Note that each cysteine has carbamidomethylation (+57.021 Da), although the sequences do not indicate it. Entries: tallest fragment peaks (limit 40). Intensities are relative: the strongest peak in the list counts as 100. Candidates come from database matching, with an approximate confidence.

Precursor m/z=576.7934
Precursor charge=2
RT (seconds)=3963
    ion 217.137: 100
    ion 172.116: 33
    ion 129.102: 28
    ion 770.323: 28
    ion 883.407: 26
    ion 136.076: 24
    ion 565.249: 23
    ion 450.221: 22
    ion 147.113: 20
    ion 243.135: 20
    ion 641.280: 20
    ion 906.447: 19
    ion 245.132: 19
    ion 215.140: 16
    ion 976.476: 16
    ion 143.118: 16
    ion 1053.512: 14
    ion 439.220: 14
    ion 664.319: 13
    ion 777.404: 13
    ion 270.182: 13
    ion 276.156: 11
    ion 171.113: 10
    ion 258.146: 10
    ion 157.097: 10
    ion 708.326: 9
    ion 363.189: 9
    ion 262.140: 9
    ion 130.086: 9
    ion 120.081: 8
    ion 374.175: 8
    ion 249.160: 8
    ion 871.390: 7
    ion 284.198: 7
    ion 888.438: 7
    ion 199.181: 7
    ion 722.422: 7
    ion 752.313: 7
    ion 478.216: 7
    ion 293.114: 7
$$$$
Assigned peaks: 147.113 y(1) +K | 276.156 y(2) +E | 439.220 y(3) +Y | 641.280 y(5) +SD | 770.323 y(6) +E | 883.407 y(7) +L | 1053.512 y(9) +GL | 157.097 b(2) +VG | 270.182 b(3) +L | 130.086 y(1)-17 | 258.146 y(2)-18 | 752.313 y(6)-18 | 129.102 a(2) | 284.198 int GLL | 136.076 immonium Y
Sequence: VGLLESDYEK
Probability: 99%
Modifications: none; Molecular formula: C51H81N11O19; Monoisotopic mass: 1151.5710 Da; Cleavages seen: 8 of 9; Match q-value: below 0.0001; Protein match: ABC transporter, ATP-binding protein (nikE2, D5RB32); Position in protein: 121-130; Species: Fusobacterium nucleatum; Neutral mass: 1151.572 Da

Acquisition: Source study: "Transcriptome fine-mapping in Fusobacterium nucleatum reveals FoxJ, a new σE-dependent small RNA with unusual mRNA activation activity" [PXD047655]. Sample source (organism): Fusobacterium nucleatum subsp. nucleatum ATCC 23726. For digestion, trypsin was used. The instrument in this experiment was Orbitrap Fusion; ions were fragmented by HCD.